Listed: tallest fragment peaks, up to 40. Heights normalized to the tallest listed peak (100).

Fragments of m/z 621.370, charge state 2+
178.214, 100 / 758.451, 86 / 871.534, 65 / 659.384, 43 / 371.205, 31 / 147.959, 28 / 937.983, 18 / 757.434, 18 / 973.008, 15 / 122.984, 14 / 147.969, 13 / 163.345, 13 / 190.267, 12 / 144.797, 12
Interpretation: AGK(+114.04)IVVNLTGR
Posterior probability: 90%
PTMs: a diglycine remnant of ubiquitin on K3
Chemical formula: C53H96N18O16
Calculated mass: 1240.7252 Da
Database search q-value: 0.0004
Protein: Small ribosomal subunit protein uS8 (RPS15A, P62244)
Species: Homo sapiens
Neutral mass: 1240.725 Da
What each peak is: 659.384 is y(6); 758.451 is y(7); 871.534 is y(8); 371.205 is b(3)

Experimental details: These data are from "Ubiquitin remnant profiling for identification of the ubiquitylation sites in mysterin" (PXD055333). Sample organism: Homo sapiens. Proteolysis: trypsin. Mass spectrometer: Orbitrap Fusion Lumos. Fragmentation method: HCD.